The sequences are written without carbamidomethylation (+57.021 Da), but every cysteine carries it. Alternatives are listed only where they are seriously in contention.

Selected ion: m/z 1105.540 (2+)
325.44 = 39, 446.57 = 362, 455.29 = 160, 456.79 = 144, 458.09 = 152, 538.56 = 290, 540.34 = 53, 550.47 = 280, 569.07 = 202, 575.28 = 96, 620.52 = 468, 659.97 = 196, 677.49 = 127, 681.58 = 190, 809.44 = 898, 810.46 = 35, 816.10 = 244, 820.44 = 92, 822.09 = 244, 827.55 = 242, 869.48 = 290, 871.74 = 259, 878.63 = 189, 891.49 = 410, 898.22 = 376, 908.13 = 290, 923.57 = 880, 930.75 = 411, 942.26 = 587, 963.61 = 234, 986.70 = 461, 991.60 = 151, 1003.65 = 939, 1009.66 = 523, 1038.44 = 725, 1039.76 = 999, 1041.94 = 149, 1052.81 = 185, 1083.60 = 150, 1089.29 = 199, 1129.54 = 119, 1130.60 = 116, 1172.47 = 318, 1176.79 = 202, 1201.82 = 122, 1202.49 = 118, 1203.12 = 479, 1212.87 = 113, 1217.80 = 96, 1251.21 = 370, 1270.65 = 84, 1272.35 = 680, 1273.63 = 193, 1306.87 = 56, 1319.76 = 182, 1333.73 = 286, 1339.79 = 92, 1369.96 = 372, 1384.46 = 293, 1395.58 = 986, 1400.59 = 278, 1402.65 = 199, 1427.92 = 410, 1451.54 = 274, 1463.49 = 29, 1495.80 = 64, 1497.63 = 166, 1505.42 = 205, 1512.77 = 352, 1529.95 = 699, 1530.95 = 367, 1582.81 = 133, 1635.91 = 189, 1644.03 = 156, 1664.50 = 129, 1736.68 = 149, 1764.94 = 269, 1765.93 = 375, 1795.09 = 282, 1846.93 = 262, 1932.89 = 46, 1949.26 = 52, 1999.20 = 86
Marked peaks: {"446.57": "y4", "575.28": "y5 +E", "809.44": "y7 +PH", "923.57": "y8 +N", "1038.44": "y9 +D", "1201.82": "y10 +Y", "1272.35": "y11 +A", "1400.59": "y12 +Q", "1529.95": "y13 +E", "822.09": "y14^2+ +I", "878.63": "y15^2+ +L", "963.61": "y17^2+ +LG", "455.29": "b4", "681.58": "b6 +LI", "1009.66": "b9 +EQA", "1172.47": "b10 +Y", "1635.91": "b14", "1764.94": "b15 +E", "1949.26": "b17 +AL", "550.47": "b5-H2O", "991.60": "b9-H2O", "1270.65": "b11-NH3", "540.34": "a5", "1530.95": "y13 13C"}
Peptide call: [Delta:H(2)C(2)]-EELGLIEQAYDNPHEALSR
Estimated confidence: 0.80
Close rivals: something else (0.20)
Measured neutral mass: 2209.065 Da

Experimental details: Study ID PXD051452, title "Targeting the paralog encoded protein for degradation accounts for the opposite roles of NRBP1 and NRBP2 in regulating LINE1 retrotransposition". Sample: Homo sapiens. Recorded for this sample: strain: MCF-7; material: cells; extract: immunoprecipitate, in-gel trypsin digest. Proteins were digested with trypsin. Low-resolution MS/MS; allow 0.5 m/z on fragment masses.